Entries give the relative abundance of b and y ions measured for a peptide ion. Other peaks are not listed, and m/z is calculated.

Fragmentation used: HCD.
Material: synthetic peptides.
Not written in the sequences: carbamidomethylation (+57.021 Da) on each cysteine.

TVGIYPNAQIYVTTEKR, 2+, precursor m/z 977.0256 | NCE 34
175.119	16	y_1
201.123	24	b_2
258.145	67	b_3
303.214	16	y_2
371.229	12	b_4
432.257	2	y_3
533.304	5	y_4
534.292	1	b_5
634.352	14	y_5
661.857	2	y_11(2+)
710.383	11	y_12(2+)
733.420	12	y_6
791.915	9	y_13(2+)
896.484	34	y_7
1009.568	19	y_8
1137.626	18	y_9
1208.663	13	y_10
1322.706	11	y_11
1419.759	100	y_12
1420.747	58	b_13
1582.822	20	y_13
1752.928	3	y_15

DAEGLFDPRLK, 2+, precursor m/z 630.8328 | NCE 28
147.113	5	y_1
187.071	21	b_2
260.197	2	y_2
316.114	9	b_3
373.135	23	b_4
388.227	1	y_6(2+)
444.769	2	y_7(2+)
473.279	17	y_8(2+)
486.219	19	b_5
513.351	100	y_4
537.801	24	y_9(2+)
573.319	11	y_10(2+)
628.378	12	y_5
633.288	5	b_6
748.315	10	b_7
775.446	31	y_6
888.530	5	y_7
945.552	18	y_8
1074.594	3	y_9
1114.553	2	b_10

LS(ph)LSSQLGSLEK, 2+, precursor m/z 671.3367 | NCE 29
147.113	15	y_1
276.155	12	y_2
281.090	16	b_2
389.239	9	y_3
394.174	2	b_3
431.237	4	y_8(2+)
474.753	5	y_9(2+)
476.271	13	y_4
531.295	3	y_10(2+)
533.293	64	y_5
646.377	42	y_6
774.436	25	y_7
861.468	59	y_8
948.500	100	y_9
1061.584	29	y_10
1228.582	9	y_11

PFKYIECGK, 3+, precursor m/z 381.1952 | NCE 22
147.113	3	y_1
204.134	5	y_2
245.128	4	b_2
268.647	3	b_4(2+)
303.649	3	y_5(2+)
325.189	8	b_5(2+)
364.165	23	y_3
373.223	6	b_3
385.181	2	y_6(2+)
389.710	2	b_6(2+)
449.229	25	y_7(2+)
469.726	2	b_7(2+)
493.208	47	y_4
498.236	3	b_8(2+)
522.763	100	y_8(2+)
536.287	8	b_4
606.292	15	y_5
649.371	1	b_5
769.355	39	y_6
778.413	2	b_6

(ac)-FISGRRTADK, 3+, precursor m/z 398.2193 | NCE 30
147.113	10	y_1
262.140	1	y_2
303.170	2	b_2
380.217	2	b_6(2+)
402.228	3	y_7(2+)
430.741	1	b_7(2+)
434.225	2	y_4
445.744	41	y_8(2+)
466.259	1	b_8(2+)
502.286	100	y_9(2+)
523.773	49	b_9(2+)

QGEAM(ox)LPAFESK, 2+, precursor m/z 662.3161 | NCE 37
147.113	25	y_1
186.087	10	b_2
234.145	49	y_2
315.130	12	b_3
339.676	3	y_6(2+)
363.187	15	y_3
510.256	26	y_4
581.293	10	y_5
678.346	100	y_6
791.430	28	y_7
938.465	3	y_8
1009.502	6	y_9

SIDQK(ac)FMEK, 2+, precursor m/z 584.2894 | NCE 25
147.113	6	y_1
201.123	29	b_2
276.155	6	y_2
316.150	7	b_3
407.196	8	y_3
426.718	2	y_6(2+)
444.209	2	b_4
484.231	21	y_7(2+)
540.773	4	y_8(2+)
554.264	14	y_4
614.314	4	b_5
724.370	15	y_5
761.383	2	b_6
852.428	12	y_6
892.423	1	b_7
967.455	100	y_7
1021.466	1	b_8

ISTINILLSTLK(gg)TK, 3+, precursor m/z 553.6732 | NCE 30
147.113	4	y_1
201.123	27	b_2
248.160	12	y_2
490.298	33	y_3
529.298	30	b_5
603.382	34	y_4
642.382	46	b_6
704.430	38	y_5
755.466	21	b_7
773.464	10	y_13(2+)
791.462	100	y_6
904.546	82	y_7
1017.630	28	y_8

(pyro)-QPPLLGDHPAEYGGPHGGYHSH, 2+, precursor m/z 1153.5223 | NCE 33
156.077	17	y_1
209.092	27	b_2
243.109	21	y_2
306.145	41	b_3
380.168	30	y_3
419.229	60	b_4
532.313	34	b_5
543.231	6	y_4
589.334	6	b_6
600.253	11	y_5
657.274	34	y_6
704.361	4	b_7
733.316	20	y_14(2+)
794.333	7	y_7
801.845	35	y_15(2+)
825.389	7	b_16(2+)
841.420	75	b_8
882.410	16	b_18(2+)
887.869	14	y_17(2+)
891.386	21	y_8
944.411	13	y_18(2+)
948.407	17	y_9
963.942	15	b_19(2+)
1005.429	27	y_10
1009.510	18	b_10
1032.472	22	b_20(2+)
1049.480	11	y_20(2+)
1075.988	19	b_21(2+)
1138.553	28	b_11
1168.492	27	y_11
1297.534	11	y_12
1301.616	17	b_12
1358.638	7	b_13
1368.572	11	y_13
1415.659	13	b_14
1465.624	100	y_14
1602.683	11	y_15
1649.771	11	b_16
1763.814	5	b_18
1774.732	12	y_17

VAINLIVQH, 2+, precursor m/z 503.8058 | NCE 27
156.077	53	y_1
171.113	53	b_2
284.135	27	y_2
284.197	15	b_3
362.211	4	y_6(2+)
383.204	53	y_3
398.240	20	b_4
418.753	22	y_7(2+)
496.288	72	y_4
511.324	14	b_5
609.372	54	y_5
624.408	4	b_6
723.415	100	y_6
836.499	55	y_7
907.536	27	y_8

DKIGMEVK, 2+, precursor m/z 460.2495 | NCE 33
147.113	46	y_1
244.129	54	b_2
246.181	66	y_2
357.213	40	b_3
375.224	10	y_3
402.736	19	y_7(2+)
414.235	2	b_4
506.264	9	y_4
545.275	5	b_5
563.286	100	y_5
674.318	7	b_6
676.370	88	y_6
773.386	2	b_7

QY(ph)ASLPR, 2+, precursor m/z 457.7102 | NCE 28
175.119	15	y_1
272.172	100	y_2
372.096	6	b_2
385.256	25	y_3
443.133	2	b_3
472.288	47	y_4
543.325	54	y_5
786.355	13	y_6